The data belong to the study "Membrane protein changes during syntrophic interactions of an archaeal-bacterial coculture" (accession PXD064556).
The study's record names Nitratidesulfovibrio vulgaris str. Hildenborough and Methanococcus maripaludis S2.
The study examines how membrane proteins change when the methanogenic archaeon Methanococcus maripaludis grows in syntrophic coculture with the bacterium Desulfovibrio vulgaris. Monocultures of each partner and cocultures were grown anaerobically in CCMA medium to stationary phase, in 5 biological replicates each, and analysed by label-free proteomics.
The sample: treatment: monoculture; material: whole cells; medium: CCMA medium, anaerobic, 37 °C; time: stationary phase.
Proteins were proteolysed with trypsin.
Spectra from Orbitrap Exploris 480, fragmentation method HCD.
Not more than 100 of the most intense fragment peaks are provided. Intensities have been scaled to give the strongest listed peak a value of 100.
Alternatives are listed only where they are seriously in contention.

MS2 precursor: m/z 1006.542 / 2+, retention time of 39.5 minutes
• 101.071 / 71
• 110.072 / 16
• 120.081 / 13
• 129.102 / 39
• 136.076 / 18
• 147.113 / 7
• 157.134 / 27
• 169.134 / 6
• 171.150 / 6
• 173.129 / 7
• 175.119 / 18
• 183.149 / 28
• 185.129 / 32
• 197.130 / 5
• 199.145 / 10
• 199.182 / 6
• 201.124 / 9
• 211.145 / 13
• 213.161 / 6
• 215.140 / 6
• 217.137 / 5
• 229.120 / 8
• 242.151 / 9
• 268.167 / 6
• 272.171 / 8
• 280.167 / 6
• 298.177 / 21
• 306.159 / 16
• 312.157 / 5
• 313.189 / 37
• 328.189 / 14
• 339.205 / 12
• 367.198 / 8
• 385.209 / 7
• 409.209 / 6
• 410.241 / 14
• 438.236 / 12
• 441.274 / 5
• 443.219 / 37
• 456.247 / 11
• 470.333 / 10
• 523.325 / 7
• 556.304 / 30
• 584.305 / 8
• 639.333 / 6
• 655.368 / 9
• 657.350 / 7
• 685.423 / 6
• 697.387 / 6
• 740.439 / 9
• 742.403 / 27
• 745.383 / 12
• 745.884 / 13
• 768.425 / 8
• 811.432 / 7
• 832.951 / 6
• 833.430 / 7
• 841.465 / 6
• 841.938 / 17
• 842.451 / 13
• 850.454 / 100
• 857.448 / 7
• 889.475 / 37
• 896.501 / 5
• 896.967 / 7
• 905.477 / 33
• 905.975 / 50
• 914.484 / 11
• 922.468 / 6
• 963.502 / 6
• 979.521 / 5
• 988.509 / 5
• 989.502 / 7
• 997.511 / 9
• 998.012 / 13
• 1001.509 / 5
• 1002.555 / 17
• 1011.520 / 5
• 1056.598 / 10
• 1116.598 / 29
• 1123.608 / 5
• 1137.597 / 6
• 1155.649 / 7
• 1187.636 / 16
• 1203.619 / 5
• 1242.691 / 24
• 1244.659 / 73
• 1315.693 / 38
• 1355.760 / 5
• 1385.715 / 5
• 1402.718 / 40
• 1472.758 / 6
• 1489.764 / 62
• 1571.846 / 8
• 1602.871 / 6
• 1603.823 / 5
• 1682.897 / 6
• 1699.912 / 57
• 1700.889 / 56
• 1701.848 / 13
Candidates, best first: {"ALQPISSAGANIFSVIHMR": "99%"}
Modifications: none
Chemical formula: C89H146N26O25S
Intensity explained: 69%
Cleavages seen: 17 of 18
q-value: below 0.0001
Source protein: Amino acid-binding ACT (MMP1701, Q6LWK8)
Location: 18-36
Organism: Methanococcus maripaludis
Precursor neutral mass: 2011.069 Da
Order not fixed by the main ion series: A1-L2
Assignments:
175.119,y1
306.159,y2
443.219,y3
556.304,y4
655.368,y5
742.403,y6
889.475,y7
1002.555,y8
1116.598,y9
1187.636,y10
1244.659,y11
1315.693,y12
1402.718,y13
1489.764,y14
745.383,y14++
1699.912,y16
850.454,y16++
914.484,y17++
185.129,b2
313.189,b3
410.241,b4
523.325,b5
697.387,b7
768.425,b8
1123.608,b12
1385.715,y13-NH3
841.938,y16-NH3++
905.477,y17-H2O++
905.975,y17-NH3++
157.134,a2
173.129,IS-CO internal
183.149,PI-CO internal
201.124,IS internal
211.145,PI internal
213.161,VI internal
242.151,LQ internal
280.167,PIS-H2O internal
298.177,PIS internal
339.205,LQP internal
385.209,PISS internal
456.247,PISSA internal
101.071,imm Q
110.072,imm H
120.081,imm F
745.884,y14++ 13C